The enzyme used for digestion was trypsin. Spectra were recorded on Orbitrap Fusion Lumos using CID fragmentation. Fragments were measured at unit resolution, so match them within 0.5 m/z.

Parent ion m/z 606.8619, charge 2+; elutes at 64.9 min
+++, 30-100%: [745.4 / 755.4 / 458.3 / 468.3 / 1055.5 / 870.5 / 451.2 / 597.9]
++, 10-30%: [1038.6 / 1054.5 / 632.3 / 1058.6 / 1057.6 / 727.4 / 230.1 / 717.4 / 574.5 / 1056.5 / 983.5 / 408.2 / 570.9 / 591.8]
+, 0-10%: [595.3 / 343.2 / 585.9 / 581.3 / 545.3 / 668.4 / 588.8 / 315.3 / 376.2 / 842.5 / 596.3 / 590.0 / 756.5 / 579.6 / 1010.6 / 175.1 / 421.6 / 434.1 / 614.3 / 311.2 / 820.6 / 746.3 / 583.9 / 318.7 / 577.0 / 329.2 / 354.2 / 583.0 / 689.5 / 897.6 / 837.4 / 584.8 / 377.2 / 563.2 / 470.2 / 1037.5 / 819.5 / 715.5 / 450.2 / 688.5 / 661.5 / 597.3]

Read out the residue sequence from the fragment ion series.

The neutral mass calculated from the precursor m/z 606.8619 and charge 2+ is 1211.709 Da.

y series, C-terminal residue first, counted from water plus a proton (19.018):
y1 175.1: +156.1 = R
y? 468.3: +293.2 = a mass that would fit H + R
y? 581.3: +113.0 = L/I
y? 668.4: +87.1 = S
y? 755.4: +87.0 = S
y? 870.5: +115.1 = D
Interval from the last y ion to the full peptide (MH+): 342.2 = L/I with the terminal +229.16

b ladder, read from the N-terminal end, beginning with a proton (1.007):
b1 343.2: +342.2 = L/I with the terminal +229.16
b2 458.3: +115.1 = D
b3 545.3: +87.0 = S
b4 632.3: +87.0 = S
b5 745.4: +113.1 = L/I
b6 842.5: +97.1 = P
b8 1038.6: +196.1 = a mass that would fit P + V
Spacing between the final b ion and MH+ minus water: 156.1 = R

That gives (tmt)-LDSSLP<gap 196.1>R; these steps do not settle the rest. Each L may be isoleucine.

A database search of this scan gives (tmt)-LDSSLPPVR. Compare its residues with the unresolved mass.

PV accounts for the 196.1 gap (calc. 196.121).
Calculated mass 1211.708 Da; observed 1211.709 Da.

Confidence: high
Interpreted peaks: 175.1 y1 | 468.3 y4 | 581.3 y5 | 668.4 y6 | 755.4 y7 | 870.5 y8 | 343.2 b1 | 458.3 b2 | 545.3 b3 | 632.3 b4 | 745.4 b5 | 842.5 b6 | 1038.6 b8 | 354.2 y3-NH3 | 450.2 y4-H2O | 451.2 y4-NH3 | 614.3 b4-H2O | 727.4 b5-H2O | 315.3 a1 | 717.4 a5 | 1010.6 a8 | 597.9 prec-H2O++ | 746.3 b5 iso1 | 756.5 y7 iso1